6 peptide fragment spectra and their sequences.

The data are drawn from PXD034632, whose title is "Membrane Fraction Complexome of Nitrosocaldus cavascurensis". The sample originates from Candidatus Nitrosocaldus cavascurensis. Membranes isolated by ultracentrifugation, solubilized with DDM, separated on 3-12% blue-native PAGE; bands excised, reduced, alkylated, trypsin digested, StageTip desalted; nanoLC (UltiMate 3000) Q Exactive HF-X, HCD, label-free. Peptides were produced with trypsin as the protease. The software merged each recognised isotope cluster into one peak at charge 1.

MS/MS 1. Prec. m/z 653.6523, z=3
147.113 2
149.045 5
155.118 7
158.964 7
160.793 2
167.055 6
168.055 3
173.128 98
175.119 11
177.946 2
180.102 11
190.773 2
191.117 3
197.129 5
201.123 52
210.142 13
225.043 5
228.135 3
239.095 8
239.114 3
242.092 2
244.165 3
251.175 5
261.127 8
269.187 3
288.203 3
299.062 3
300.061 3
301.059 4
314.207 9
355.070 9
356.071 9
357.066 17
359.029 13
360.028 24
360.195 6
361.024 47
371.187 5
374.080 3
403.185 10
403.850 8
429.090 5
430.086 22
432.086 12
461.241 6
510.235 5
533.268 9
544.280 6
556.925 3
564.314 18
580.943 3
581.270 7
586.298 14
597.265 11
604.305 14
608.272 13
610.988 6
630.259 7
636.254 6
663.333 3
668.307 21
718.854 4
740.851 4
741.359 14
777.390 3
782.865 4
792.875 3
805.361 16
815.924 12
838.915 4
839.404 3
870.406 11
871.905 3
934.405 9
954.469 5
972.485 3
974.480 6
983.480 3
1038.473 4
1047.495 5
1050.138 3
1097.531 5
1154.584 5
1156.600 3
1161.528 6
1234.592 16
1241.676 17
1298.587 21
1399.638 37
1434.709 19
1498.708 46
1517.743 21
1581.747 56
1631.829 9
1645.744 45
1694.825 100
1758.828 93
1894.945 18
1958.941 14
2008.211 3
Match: TVIM(ox)VTHNLEHASM(ox)STR
P(correct): 0.99
Also possible: none
Theoretical neutral mass: 1957.9350 Da; Taxon: Candidatus Nitrosocaldus
Ion assignments:
mz,ion
1694.83,y15-CH4SO
173.13,a2
1758.83,y15
1581.75,y14-CH4SO
201.12,b2
1498.71,y13
1645.74,y14
1399.64,y12
668.31,y6
1298.59,y11
1434.71,y13-CH4SO
1234.59,y11-CH4SO
805.36,y7
604.31,y6-CH4SO
1958.94,prec
741.36,y7-CH4SO
597.27,y5
870.41,y8-CH4SO
175.12,y1
403.19,y7 2+
533.27,y5-CH4SO
314.21,b3
934.41,y8
261.13,int IM(ox)
581.27,y10 2+
360.20,int VIM(ox)
461.24,b4
1161.53,y10
1154.58,b10
1097.53,y10-CH4SO
1047.50,y9
371.19,y7-CH4SO 2+
510.24,y4
740.85,y13-H2O 2+
228.14,int NL
239.11,int TH

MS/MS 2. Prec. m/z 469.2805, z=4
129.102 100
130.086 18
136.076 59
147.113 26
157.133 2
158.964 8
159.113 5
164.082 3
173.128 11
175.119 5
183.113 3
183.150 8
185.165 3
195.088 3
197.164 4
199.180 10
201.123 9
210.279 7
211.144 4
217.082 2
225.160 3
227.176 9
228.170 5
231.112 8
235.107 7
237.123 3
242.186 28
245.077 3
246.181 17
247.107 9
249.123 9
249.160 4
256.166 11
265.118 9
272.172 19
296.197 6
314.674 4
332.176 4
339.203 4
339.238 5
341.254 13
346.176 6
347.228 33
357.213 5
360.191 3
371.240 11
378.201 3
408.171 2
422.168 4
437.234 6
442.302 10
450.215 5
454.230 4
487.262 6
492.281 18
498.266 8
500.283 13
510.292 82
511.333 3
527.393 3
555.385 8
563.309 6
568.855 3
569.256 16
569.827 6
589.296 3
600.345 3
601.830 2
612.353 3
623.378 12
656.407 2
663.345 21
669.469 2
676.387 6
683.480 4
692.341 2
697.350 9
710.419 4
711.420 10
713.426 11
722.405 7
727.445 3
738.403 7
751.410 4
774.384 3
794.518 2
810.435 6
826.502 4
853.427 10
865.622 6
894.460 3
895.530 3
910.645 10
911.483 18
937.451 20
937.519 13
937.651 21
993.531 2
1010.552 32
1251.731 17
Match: LKVTLKPLQDDIYTVK
P(correct): 0.99
Also possible: none
Theoretical neutral mass: 1873.0925 Da; Taxon: Candidatus Nitrosocaldus
Ion assignments:
mz,ion
129.10,y1-H2O
510.29,y4
136.08,Y immonium
347.23,y3
242.19,b2
147.11,y1
492.28,y4-H2O
130.09,y1-NH3
246.18,y2
1251.73,b11
569.26,int PLQDD
341.25,b3
623.38,y5
853.43,y7
442.30,b4
555.39,b5
738.40,y6
228.17,y2-H2O
339.24,int LKP
339.20,int PLQ
683.48,b6
454.23,int PLQD
360.19,int IYT-H2O
225.16,b2-NH3
527.39,a5
378.20,int IYT
568.86,b10 2+

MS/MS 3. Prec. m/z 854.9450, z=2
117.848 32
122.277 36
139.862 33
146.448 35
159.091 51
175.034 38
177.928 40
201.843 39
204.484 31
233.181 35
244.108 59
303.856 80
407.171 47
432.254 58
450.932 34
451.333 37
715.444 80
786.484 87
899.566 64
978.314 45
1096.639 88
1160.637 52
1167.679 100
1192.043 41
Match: WGYAANM(ox)LAGIISGLR
P(correct): 0.90
Also possible: none
Theoretical neutral mass: 1707.8767 Da; Taxon: Candidatus Nitrosocaldus
Ion assignments:
mz,ion
1167.68,y12-CH4SO
1096.64,y11-CH4SO
786.48,y8
715.44,y7
899.57,y9
244.11,b2
432.25,y4
1160.64,y11
159.09,W immonium
407.17,b3

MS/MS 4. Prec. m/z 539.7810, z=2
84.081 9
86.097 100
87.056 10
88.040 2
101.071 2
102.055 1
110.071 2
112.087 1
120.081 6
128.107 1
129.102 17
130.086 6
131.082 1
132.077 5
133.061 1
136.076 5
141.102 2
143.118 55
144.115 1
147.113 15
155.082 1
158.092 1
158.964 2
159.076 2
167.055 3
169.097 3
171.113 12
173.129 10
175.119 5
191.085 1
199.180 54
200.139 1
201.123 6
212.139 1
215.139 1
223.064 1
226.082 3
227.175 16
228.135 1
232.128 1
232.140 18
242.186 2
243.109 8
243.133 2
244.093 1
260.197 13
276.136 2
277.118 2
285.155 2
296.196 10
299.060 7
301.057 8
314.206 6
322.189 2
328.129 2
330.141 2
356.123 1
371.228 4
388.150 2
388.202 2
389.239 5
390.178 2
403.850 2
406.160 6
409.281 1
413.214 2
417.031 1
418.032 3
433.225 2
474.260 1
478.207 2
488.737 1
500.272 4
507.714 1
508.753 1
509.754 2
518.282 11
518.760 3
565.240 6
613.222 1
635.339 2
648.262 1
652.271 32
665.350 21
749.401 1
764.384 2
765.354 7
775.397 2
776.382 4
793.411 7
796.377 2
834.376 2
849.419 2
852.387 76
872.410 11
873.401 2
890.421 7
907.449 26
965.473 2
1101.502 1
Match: LISISSMDGR
P(correct): 0.99
Also possible: none
Theoretical neutral mass: 1077.5488 Da; Taxon: Candidatus Nitrosocaldus
Ion assignments:
mz,ion
86.10,L/I immonium
852.39,y8
199.18,a2
652.27,y6
232.14,y2
227.18,b2
173.13,int IS-CO
296.20,b3-H2O
765.35,y7
314.21,b3
201.12,int IS
565.24,y5
175.12,y1
834.38,y8-H2O
965.47,y9
478.21,y4
330.14,y3-NH3
88.04,D immonium
112.09,R-NH3 immonium
158.09,y1-NH3
409.28,b4-H2O

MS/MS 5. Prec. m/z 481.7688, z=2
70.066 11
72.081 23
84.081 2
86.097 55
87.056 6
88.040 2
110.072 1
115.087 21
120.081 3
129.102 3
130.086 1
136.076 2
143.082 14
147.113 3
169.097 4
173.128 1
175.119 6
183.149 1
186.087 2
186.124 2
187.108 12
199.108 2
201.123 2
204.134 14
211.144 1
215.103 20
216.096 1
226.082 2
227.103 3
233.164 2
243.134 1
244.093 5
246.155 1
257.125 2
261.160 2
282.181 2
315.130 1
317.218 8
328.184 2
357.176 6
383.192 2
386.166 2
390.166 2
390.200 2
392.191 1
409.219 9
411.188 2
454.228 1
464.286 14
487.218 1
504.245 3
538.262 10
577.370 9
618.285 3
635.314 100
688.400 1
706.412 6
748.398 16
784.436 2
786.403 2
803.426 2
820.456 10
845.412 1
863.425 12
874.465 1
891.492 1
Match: AANEIFIGK
P(correct): 0.99
Also possible: none
Theoretical neutral mass: 961.5233 Da; Taxon: Candidatus Nitrosocaldus
Ion assignments:
mz,ion
86.10,L/I immonium
115.09,a2
204.13,y2
143.08,b2
464.29,y4
187.11,y2-NH3
820.46,y7
577.37,y5
317.22,y3
357.18,int NEI
706.41,y6
87.06,N immonium
504.25,int NEIF
129.10,y1-H2O
147.11,y1
120.08,F immonium
257.13,b3
803.43,y7-NH3
84.08,K-NH3 immonium
186.12,y2-H2O
386.17,b4
390.20,int EIF
874.47,y8-NH3
891.49,y8
130.09,y1-NH3
315.13,int ANE
688.40,y6-H2O

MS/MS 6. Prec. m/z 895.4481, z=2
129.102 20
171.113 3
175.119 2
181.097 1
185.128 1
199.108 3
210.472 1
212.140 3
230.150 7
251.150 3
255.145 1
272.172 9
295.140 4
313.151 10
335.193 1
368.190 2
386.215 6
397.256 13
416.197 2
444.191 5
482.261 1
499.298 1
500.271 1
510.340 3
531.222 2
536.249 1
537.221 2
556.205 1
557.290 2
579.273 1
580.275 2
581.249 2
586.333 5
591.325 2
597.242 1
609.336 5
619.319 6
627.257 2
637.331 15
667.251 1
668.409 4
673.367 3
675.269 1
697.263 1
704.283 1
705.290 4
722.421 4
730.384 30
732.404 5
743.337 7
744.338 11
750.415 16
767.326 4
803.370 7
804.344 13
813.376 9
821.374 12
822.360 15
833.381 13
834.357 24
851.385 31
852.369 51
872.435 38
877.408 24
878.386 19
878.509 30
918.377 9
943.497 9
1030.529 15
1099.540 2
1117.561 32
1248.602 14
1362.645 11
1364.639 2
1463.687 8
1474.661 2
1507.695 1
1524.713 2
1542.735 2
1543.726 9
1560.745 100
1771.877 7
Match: TKPTNMSSNVGSSINPR
P(correct): 0.99
Also possible: none
Theoretical neutral mass: 1788.8788 Da; Taxon: Candidatus Nitrosocaldus
Ion assignments:
mz,ion
1560.75,y15
1117.56,y11
730.38,y7
1030.53,y10
1248.60,y12
1362.65,y13
313.15,int PTN
943.50,y9
1543.73,y15-NH3
272.17,y2
1463.69,y14
230.15,b2
743.34,b7-NH3
386.22,y3
444.19,int PTNM
586.33,y5
295.14,int PTN-H2O
673.37,y6
212.14,b2-H2O
175.12,y1
531.22,int PTNMS
1542.74,y15-H2O
255.15,y2-NH3
499.30,y4